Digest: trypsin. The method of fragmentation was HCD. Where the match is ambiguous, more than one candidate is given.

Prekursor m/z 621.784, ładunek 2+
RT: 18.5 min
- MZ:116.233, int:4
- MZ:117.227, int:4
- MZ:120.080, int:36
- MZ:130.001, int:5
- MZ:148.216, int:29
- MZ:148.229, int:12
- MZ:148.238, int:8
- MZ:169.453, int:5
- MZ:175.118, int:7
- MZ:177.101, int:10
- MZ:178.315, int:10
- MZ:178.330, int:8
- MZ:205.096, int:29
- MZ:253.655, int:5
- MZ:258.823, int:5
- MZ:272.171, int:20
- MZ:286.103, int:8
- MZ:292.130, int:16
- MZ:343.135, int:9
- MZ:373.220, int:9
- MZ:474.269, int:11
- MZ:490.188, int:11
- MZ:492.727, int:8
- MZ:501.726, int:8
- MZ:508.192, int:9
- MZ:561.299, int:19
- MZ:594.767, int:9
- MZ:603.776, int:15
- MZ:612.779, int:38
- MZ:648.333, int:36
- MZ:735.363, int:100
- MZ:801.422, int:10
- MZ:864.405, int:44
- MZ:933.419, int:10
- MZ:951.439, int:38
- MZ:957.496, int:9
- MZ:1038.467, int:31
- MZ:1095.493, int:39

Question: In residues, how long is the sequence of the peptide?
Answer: The peptide is 12 residues long.

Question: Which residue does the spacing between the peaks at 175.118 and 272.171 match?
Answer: Between the peaks lies a gap of 97.053, matching proline (P), for which the residue mass is 97.053.

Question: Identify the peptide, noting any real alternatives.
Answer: {"FGSSESSSTTPR": "firm"}

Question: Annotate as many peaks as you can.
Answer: 120.08 [Imm-F]; 175.12 [y1]; 177.10 [a2]; 205.10 [b2]; 272.17 [y2]; 292.13 [b3]; 373.22 [y3]; 474.27 [y4]; 490.19 [b5-H2O]; 561.30 [y5]; 612.78 [precursor-H2O(2+)]; 648.33 [y6]; 735.36 [y7]; 864.41 [y8]; 933.42 [y9-H2O]; 951.44 [y9]; 1038.47 [y10]; 1095.49 [y11]

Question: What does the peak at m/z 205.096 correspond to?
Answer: The ion b2 gives the peak at m/z 205.096; it corresponds to the first 2 residues (FG), charge 1+.

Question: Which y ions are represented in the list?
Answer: y1, y2, y3, y4, y5, y6, y7, y8, y9, y10 and y11.